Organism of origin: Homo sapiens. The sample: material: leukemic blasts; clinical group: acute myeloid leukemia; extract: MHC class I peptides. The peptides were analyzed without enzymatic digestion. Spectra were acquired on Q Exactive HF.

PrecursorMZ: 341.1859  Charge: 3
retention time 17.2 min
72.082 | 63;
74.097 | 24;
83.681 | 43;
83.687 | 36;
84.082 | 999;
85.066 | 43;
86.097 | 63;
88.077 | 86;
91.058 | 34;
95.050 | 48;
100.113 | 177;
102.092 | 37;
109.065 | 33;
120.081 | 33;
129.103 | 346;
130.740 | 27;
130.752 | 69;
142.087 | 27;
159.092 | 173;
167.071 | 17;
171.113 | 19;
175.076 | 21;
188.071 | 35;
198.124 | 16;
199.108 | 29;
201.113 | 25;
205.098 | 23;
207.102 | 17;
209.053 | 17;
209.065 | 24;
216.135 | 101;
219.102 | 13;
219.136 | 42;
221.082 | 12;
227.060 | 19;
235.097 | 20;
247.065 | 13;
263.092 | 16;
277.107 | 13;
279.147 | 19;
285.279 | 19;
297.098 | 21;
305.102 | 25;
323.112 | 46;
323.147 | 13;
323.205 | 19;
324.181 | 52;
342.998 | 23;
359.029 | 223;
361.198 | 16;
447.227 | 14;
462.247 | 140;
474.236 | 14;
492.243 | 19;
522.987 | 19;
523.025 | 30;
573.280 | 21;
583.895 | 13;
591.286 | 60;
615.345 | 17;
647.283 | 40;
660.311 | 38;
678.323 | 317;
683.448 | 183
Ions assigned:
| m/z | ion |
|---|---|
| 205.098 | y1 |
| 361.198 | y2 |
| 462.247 | y3 |
| 591.286 | y4 |
| 678.323 | y5 |
| 447.227 | y7^2 |
| 216.135 | b2 |
| 573.280 | y4-H2O |
| 660.311 | y5-H2O |
| 198.124 | b2-H2O |
| 199.108 | b2-NH3 |
| 84.082 | immonium K-NH3 |
| 159.092 | immonium W |
Putative peptide: KSKSETRW
Conf.: near certain, 99%
Modified residues: none
Elemental formula: C44H72N14O14
Calculated mass: 1020.5352 Da
Bonds covered: 7 of 7
Protein: Protein PRRC2C (PRRC2C, Q9Y520)
Taxon: Homo sapiens
Stretches of unproven order: none